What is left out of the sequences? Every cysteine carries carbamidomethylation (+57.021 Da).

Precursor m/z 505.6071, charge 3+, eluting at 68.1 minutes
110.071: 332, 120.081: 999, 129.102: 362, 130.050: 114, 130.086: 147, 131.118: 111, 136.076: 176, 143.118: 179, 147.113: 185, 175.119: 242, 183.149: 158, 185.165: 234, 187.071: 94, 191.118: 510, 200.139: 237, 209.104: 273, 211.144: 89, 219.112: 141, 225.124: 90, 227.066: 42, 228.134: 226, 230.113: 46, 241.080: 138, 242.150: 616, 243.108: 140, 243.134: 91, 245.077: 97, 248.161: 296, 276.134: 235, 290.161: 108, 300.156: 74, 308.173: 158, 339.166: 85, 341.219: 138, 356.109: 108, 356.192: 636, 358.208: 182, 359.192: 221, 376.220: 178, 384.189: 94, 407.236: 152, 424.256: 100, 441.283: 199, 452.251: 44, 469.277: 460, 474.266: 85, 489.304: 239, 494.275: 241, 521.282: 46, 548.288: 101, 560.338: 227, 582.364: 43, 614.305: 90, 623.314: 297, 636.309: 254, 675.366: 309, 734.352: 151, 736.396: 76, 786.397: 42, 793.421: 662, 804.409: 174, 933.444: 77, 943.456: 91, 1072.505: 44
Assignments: 147.11 y1 +K, 248.16 y2 +T, 376.22 y3 +Q, 489.30 y4 +L, 560.34 y5 +A, 675.37 y6 +D, 804.41 y7 +E, 933.44 y8 +E, 242.15 b2 +IQ, 356.19 b3 +N, 469.28 b4 +L, 582.36 b5 +L, 129.10 y1-H2O, 130.09 y1-NH3, 358.21 y3-H2O, 359.19 y3-NH3, 786.40 y7-H2O, 225.12 b2-NH3, 339.17 b3-NH3, 452.25 b4-NH3, 441.28 a4, 300.16 DAL internal, 341.22 NLL internal
Leading candidate: IQNLLEEDALQTK (very strong)
Modifications: none | Molecular formula: C65H111N17O24 | Monoisotopic mass: 1513.7988 Da | Share of listed intensity explained: 39% | Cleavages seen: 11 of 12 | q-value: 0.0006 | Order not shown by the fragments: I1-Q2
Apparently also in the isolation window: AFGLEGYVR/2 at m/z 506.27, with 175.12 y1, 219.11 b2, 276.13 b3, 494.28 y4, 623.31 y5, 736.40 y6, 793.42 y7

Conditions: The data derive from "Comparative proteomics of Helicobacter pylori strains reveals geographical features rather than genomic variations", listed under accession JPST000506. The sample: organism: Helicobacter pylori. Peptides were produced with trypsin as the protease.